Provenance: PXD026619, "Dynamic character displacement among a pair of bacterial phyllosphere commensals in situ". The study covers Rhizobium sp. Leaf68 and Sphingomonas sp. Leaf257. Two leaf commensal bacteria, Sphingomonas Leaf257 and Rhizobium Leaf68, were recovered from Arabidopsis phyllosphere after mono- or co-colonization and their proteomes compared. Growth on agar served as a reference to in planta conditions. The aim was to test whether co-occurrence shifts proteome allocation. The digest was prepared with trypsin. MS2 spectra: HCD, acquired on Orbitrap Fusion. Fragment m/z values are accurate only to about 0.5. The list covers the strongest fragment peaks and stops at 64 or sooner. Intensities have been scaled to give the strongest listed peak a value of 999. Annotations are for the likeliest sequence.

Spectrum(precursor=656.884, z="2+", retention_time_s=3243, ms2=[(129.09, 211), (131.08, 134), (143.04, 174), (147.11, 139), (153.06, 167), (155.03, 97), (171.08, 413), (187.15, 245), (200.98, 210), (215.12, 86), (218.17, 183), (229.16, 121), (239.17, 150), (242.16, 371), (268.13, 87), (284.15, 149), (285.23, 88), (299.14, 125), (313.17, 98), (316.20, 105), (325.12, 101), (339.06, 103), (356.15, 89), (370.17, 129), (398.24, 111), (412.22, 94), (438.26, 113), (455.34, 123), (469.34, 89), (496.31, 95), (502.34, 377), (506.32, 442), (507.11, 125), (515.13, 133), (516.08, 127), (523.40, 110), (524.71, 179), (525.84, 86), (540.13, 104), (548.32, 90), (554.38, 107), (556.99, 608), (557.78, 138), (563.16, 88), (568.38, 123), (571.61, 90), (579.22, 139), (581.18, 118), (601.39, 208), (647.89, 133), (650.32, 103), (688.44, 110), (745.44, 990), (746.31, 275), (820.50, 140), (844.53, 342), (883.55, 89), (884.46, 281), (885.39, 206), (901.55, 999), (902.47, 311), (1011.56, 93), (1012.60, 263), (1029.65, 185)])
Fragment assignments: y1 +K 147.11 | y2 +A 218.17 | y6 502.34 | y7 +V 601.39 | y8 +S 688.44 | y9 +G 745.44 | y10 +V 844.53 | y11 +G 901.55 | y12 +Q 1029.65 | b2 +VA 171.08 | b3 +I 284.15 | b4 +Q 412.22 | b5 +G 469.34 | b6 +V 568.38 | y1-H2O 129.09 | y11-H2O 883.55 | y11-NH3 884.46 | y12-H2O 1011.56 | y12-NH3 1012.60 | y12-H2O^2 506.32 | b2-H2O 153.06 | a2 143.04 | precursor-H2O^2 647.89 | y9 M+1 746.31 | y11 M+1 902.47
Possible identities:
1) VAIQGVGSVGGGLAK	99%
PTMs: none | Molecular formula: C57H101N17O18 | Calculated monoisotopic mass: 1311.7510 Da | Observed mass: 1311.753 Da | Order not shown by the fragments: V1-A2, G10-L13